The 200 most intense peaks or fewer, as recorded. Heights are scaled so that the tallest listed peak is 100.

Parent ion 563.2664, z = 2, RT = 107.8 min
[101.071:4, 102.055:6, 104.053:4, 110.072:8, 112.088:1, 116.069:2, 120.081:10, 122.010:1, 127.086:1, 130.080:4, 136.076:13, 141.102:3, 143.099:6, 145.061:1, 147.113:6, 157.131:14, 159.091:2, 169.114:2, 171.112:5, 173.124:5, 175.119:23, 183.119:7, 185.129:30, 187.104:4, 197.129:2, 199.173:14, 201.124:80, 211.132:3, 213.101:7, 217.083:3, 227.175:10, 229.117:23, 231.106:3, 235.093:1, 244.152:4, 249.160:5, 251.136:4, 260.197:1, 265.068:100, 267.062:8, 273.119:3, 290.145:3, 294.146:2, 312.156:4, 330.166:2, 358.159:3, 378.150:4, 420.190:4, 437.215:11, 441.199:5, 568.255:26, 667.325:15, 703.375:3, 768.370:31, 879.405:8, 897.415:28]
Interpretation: DLETVMFDR (99%)
PTMs: none; Chemical formula: C48H76N12O17S; Theoretical neutral mass: 1124.5172 Da; Precursor mass error: +0.9 ppm; Precursor neutral mass: 1124.518 Da; Order not shown by the fragments: D1-L2
Labelled peaks: Imm-E (102.055) | Imm-M (104.053) | Imm-R-NH3 (112.088) | Imm-F (120.081) | y1+ (175.119) | a2+ (201.124) | b2+ (229.117) | y2-NH3+ (273.119) | y2+ (290.145) | a3+ (330.166) | b3+ (358.159) | y3-NH3+ (420.190) | y3+ (437.215) | b4-H2O+ (441.199) | y4+ (568.255) | y5+ (667.325) | y6+ (768.370) | y7-H2O+ (879.405) | y7+ (897.415)

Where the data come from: Material from Gallus gallus was analysed. Experimental condition: strain: specific-pathogen-free White Leghorn; material: spleen; time: 4 days post-infection. For digestion, trypsin was used. MS/MS acquired on Q Exactive.